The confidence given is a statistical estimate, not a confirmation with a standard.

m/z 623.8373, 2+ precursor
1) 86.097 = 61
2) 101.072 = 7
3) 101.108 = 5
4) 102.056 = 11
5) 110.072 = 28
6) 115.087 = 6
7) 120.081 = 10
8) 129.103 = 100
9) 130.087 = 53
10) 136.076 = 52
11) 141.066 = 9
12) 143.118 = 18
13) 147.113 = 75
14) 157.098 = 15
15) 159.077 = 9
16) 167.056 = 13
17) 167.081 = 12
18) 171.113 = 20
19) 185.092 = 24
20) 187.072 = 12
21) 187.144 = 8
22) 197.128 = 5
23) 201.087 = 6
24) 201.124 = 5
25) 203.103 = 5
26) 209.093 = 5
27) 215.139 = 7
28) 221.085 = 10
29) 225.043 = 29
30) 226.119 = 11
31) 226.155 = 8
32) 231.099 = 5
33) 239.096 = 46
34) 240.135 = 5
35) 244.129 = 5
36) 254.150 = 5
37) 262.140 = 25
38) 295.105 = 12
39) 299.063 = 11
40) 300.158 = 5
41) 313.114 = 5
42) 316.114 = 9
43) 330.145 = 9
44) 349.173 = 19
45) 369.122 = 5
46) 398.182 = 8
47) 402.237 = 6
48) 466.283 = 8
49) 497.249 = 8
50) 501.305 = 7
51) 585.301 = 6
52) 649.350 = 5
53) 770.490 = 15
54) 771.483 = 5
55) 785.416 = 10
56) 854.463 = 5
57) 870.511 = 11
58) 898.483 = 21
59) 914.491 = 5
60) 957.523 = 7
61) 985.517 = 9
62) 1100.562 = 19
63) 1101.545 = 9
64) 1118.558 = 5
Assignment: ADEIRVTLSDK
How sure: very high, 99%
Modifications: none
Chemical formula: C52H91N15O20
Calculated mass: 1245.6565 Da
Error: +2.9 ppm
Matched intensity: 44%
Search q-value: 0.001
Organism: Nitrospira moscoviensis
Fragment ions:
y1-H2O	129.103
y1	147.113
imm L/I	86.097
y1-NH3	130.087
y2	262.140
y3	349.173
b10	1100.562
b2	187.072
imm E	102.056
b7	785.416
a2	159.077
b3	316.114
y8²⁺	466.283
b5	585.301
imm K	101.108
y2-H2O	244.129

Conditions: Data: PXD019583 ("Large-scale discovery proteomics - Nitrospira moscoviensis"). Organism of origin: Nitrospira moscoviensis. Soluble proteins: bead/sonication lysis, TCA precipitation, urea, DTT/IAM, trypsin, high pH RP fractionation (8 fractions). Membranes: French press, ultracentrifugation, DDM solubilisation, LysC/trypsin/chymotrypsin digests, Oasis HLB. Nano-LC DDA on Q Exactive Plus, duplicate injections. Sample conditions: strain: M-1; genome: NZ_CP011801.1; material: cells; medium: NOB mineral salts medium with nitrite; setting: membrane bioreactor, steady state; extract: membrane protein fraction (DDM solubilised). Enzyme used for proteolysis: trypsin.